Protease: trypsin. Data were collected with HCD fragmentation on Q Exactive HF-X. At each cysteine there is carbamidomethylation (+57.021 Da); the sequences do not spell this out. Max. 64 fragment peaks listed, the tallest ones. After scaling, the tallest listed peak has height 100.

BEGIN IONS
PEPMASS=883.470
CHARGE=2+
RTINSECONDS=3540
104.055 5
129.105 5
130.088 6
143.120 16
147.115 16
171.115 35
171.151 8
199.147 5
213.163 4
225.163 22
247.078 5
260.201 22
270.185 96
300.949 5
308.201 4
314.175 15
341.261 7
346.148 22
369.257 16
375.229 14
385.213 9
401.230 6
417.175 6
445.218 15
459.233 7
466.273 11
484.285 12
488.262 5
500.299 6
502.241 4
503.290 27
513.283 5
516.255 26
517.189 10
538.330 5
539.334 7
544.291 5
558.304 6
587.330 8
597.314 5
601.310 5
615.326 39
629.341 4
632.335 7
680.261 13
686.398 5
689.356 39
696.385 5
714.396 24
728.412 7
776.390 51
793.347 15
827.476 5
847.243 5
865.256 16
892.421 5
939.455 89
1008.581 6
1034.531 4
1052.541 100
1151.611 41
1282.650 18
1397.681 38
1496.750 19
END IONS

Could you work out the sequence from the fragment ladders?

The precursor ion at m/z 883.470 carries charge 2+, so its neutral mass is 1764.925 Da.

Reading the y ions from the C-terminus, with water plus a proton (19.018) as the start:
y1 147.115: +128.097 = K
y2 260.201: +113.086 = L/I
y3 375.229: +115.028 = D
y 503.290: +128.061 = possibly Q, or A + G (order not shown)
y 632.335: +129.045 = E
y 689.356: +57.021 = G
y 776.390: +87.034 = S
y 939.455: +163.065 = Y
y 1052.541: +113.086 = L/I
y 1151.611: +99.070 = V
y 1282.650: +131.039 = M
y 1397.681: +115.031 = D
y 1496.750: +99.069 = V
MH+ exceeds the last y ion by 269.18, corresponding to possibly L/I + R (order not shown)

b ladder from the N-terminus, baseline proton = 1.007:
b2 171.115: +170.108 = possibly A + V, or G + L/I (order not shown)
b3 270.185: +99.070 = V
b4 369.257: +99.072 = V
b5 484.285: +115.028 = D
b6 615.326: +131.041 = M
b7 714.396: +99.070 = V
b8 827.476: +113.080 = L/I

Reading, N- to C-terminus: {170.108}VVDMVLYSGE{128.061}DLK (unresolved stretches are given as masses). I and L are not distinguished.

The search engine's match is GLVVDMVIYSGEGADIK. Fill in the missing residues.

GL weighs 170.106, for the gap of 170.108.
GA weighs 128.059, for the gap of 128.061.
Its calculated mass is 1764.897 Da, and the precursor gives 1764.925.

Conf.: 0.99
Assignments:
1052.541	y10
270.185	b3
939.455	y9
776.390	y8
1151.611	y11
689.356	y7
615.326	b6
1397.681	y13
171.115	b2
503.290	y5
714.396	b7
346.148	int VDM
260.201	y2
1496.750	y14
1282.650	y12
143.120	a2
147.115	y1
369.257	b4
314.175	int VVD
445.218	int VVDM
375.229	y3
484.285	b5
466.273	b5-H2O
171.151	int VV-CO
587.330	a6
341.261	a4
632.335	y6
459.233	int DMVI
130.088	y1-NH3
199.147	int VV
686.398	a7
104.055	immonium M
129.105	y1-H2O
597.314	b6-H2O
247.078	int DM
827.476	b8
696.385	b7-H2O
1034.531	y10-H2O
213.163	int LV